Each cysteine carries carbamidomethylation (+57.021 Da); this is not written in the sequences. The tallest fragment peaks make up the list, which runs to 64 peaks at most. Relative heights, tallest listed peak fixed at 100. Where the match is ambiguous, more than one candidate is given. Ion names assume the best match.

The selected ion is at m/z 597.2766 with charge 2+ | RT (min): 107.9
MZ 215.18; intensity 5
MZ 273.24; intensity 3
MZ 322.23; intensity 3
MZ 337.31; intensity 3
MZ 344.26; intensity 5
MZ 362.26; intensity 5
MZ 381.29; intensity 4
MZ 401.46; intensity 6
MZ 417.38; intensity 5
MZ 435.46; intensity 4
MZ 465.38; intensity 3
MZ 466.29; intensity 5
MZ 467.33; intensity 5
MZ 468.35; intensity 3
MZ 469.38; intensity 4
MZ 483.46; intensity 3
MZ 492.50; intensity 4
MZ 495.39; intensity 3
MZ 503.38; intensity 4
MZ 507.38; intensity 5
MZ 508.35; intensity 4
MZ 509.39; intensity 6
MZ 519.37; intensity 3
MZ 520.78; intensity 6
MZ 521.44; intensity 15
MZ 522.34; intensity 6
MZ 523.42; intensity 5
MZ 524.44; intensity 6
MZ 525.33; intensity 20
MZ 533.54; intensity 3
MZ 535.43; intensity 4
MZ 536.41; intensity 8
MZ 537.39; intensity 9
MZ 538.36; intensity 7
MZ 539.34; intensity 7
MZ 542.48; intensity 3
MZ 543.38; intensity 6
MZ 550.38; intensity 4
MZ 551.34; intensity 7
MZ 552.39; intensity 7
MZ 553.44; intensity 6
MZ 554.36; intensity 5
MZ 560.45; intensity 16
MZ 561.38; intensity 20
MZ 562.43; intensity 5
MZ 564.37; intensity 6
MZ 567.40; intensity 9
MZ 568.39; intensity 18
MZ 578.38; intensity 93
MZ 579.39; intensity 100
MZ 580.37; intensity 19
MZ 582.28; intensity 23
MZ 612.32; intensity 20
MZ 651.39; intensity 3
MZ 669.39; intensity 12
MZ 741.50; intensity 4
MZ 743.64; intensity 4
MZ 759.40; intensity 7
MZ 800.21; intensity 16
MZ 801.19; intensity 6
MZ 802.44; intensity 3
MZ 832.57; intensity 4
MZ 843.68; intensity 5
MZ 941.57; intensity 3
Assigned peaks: 582.28 = b5, 612.32 = y5, 525.33 = y4, 669.39 = b6, 759.40 = y6, 564.37 = b5-H2O, 362.26 = y3, 344.26 = y3-H2O, 832.57 = b7, 651.39 = b6-H2O, 322.23 = b3, 941.57 = y8-H2O
Interpretation: AYSLFSYNTQ (secure)
Mods: none
Chemical formula: C55H76N12O18
Monoisotopic mass: 1192.5401 Da
Bonds covered: 5 of 9
Protein: Serum amyloid P-component (APCS, P02743)
Residues: 65-74
Species: Homo sapiens
Precursor neutral mass: 1192.539 Da
Order taken from the database: A1-S3, N8-Q10

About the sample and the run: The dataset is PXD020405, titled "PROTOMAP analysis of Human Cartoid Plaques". Organism of origin: Homo sapiens. Sample conditions: material: carotid atherosclerotic plaque tissue; clinical group: carotid atherosclerosis; method: SDS-PAGE in-gel tryptic digest, label-free LC-MS/MS; fraction: gel band 18. Protease used: trypsin. Fragmentation technique: CID. The fragment scans are low resolution (about ±0.5 m/z).